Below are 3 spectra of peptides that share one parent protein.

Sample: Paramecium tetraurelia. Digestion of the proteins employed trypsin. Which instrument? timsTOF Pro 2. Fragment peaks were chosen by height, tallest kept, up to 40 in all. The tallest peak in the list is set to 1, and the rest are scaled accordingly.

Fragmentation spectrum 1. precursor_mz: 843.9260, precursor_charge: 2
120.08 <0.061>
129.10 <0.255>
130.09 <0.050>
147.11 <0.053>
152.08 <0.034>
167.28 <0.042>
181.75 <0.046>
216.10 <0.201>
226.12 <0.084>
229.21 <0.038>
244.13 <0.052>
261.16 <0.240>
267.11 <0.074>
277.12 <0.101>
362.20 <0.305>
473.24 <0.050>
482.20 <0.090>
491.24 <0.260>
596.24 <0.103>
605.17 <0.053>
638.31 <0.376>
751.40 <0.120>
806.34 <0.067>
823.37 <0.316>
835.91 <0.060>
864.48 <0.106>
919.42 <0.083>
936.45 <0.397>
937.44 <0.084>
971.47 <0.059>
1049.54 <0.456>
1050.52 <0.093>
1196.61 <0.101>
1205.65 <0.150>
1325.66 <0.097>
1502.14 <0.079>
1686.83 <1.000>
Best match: SQEHNNLLIFETNK, confident
Annotation: 120.08 imm F, 129.10 y1-H2O+, 130.09 y1-NH3+, 147.11 y1+, 216.10 b2+, 244.13 y2-NH3+, 261.16 y2+, 267.11 int. EH, 277.12 int. FE, 362.20 y3+, 473.24 y4-H2O+, 482.20 b4+, 491.24 y4+, 596.24 b5+, 638.31 y5+, 751.40 y6+, 806.34 b7-NH3+, 823.37 b7+, 864.48 y7+, 919.42 b8-NH3+, 936.45 b8+, 1049.54 b9+, 1196.61 b10+, 1205.65 y10+, 1325.66 b11+, 1686.83 precursor+

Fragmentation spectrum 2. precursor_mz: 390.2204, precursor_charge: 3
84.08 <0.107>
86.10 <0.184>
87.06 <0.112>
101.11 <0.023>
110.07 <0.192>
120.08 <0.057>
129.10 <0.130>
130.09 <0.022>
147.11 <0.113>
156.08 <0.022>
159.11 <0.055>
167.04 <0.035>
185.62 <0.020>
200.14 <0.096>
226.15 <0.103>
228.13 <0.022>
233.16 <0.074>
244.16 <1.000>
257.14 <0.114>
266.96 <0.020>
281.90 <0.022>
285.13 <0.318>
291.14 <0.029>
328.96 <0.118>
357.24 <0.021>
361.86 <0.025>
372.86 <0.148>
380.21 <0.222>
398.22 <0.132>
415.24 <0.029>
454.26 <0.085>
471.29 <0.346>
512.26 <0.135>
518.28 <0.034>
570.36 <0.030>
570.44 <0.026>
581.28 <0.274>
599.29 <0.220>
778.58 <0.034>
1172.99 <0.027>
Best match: HFLNSVNLPK, confident
Annotation: 84.08 imm K-NH3, 86.10 imm L/I, 87.06 imm N, 101.11 imm K, 110.07 imm H, 120.08 imm F, 129.10 y1-H2O+, 130.09 y1-NH3+, 147.11 y1+, 200.14 int. LN-CO, 226.15 y2-H2O+, 228.13 int. LN, 244.16 y2+, 257.14 a2+, 285.13 b2+, 291.14 b5-H2O++, 357.24 y3+, 380.21 b3-H2O+, 398.22 b3+, 454.26 y4-NH3+, 471.29 y4+, 512.26 b4+, 570.36 y5+, 581.28 b5-H2O+, 599.29 b5+

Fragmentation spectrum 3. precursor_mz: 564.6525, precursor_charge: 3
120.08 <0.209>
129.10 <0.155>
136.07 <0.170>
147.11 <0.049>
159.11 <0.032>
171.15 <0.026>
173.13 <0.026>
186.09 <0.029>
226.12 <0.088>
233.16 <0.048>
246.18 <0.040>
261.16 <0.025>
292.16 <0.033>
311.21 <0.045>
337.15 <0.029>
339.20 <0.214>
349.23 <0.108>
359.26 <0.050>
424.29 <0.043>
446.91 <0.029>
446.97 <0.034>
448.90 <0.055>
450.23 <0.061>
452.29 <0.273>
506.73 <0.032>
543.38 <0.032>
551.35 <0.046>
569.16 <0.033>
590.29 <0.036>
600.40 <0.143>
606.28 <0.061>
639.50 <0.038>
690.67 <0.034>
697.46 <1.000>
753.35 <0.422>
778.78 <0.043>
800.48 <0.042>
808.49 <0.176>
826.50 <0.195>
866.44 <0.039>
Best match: YKEGQFIEPGALIVK, confident
Annotation: 120.08 imm F, 129.10 y1-H2O+, 136.07 imm Y, 147.11 y1+, 186.09 int. GQ, 226.12 int. PGA, 233.16 int. FI-CO, 246.18 y2+, 261.16 int. FI, 292.16 b2+, 339.20 int. PGAL, 349.23 y7++, 359.26 y3+, 452.29 int. PGALI, 543.38 y5+, 600.40 y6+, 606.28 b5+, 697.46 y7+, 753.35 b6+, 808.49 y8-H2O+, 826.50 y8+, 866.44 b7+

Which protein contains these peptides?
Uncharacterized protein (GSPATT00001876001, A0D718).

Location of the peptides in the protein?
HFLNSVNLPK (471-480), SQEHNNLLIFETNK (538-551), YKEGQFIEPGALIVK (649-663).

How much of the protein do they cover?
Covered residues: 39/665 (6%).